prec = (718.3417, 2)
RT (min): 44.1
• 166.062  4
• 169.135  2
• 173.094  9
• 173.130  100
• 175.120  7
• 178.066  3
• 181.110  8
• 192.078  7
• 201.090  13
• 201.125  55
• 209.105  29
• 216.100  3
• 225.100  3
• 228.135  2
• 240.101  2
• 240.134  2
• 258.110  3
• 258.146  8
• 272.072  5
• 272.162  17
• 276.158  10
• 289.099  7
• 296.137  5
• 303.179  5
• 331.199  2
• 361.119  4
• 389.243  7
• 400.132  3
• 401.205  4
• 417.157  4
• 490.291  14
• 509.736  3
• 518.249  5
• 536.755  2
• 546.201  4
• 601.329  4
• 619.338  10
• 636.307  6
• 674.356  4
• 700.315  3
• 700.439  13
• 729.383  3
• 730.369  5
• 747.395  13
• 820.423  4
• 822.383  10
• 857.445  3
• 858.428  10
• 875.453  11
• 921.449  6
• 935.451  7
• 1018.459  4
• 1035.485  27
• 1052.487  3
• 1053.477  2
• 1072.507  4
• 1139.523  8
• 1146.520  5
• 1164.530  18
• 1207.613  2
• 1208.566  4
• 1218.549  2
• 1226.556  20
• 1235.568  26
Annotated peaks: 173.130 -> a2 | 201.125 -> b2 | 1035.485 -> y8 | 1235.568 -> y10 | 1164.530 -> y9 | 272.162 -> b3 | 490.291 -> y4 | 747.395 -> y6 | 201.090 -> internal AE | 875.453 -> y7 | 276.158 -> y2 | 619.338 -> y5 | 858.428 -> y7-NH3 | 173.094 -> internal AE-CO | 258.146 -> y2-H2O | 389.243 -> y3 | 289.099 -> internal C[+57.0215]Q | 730.369 -> y6-NH3 | 518.249 -> y8²⁺ | 1146.520 -> y9-H2O | 1018.459 -> y8-NH3 | 361.119 -> internal AEC[+57.0215] | 401.205 -> b4 | 417.157 -> internal C[+57.0215]QQ | 546.201 -> internal EC[+57.0215]QQ | 601.329 -> y5-H2O | 857.445 -> y7-H2O | 729.383 -> y6-H2O | 509.736 -> y8-NH3²⁺ | 258.110 -> internal QE | 240.101 -> internal QE-H2O | 1218.549 -> y10-NH3
Peptide: SLAEC[+57.0215]QQETLEK [confident, 99%]
Modifications: carbamidomethylation on C5; Elemental formula: C58H98N16O24S; Calculated monoisotopic mass: 1434.6661 Da; Explained intensity: 69%; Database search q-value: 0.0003; Neutral mass: 1434.669 Da

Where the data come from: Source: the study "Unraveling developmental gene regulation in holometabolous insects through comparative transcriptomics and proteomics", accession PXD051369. The sample was taken from Bombyx mori. Sample details: material: whole animal; time: egg, freshly laid (white); stage: egg. Proteins were cut into peptides with trypsin. Setup: Orbitrap Exploris 480, HCD.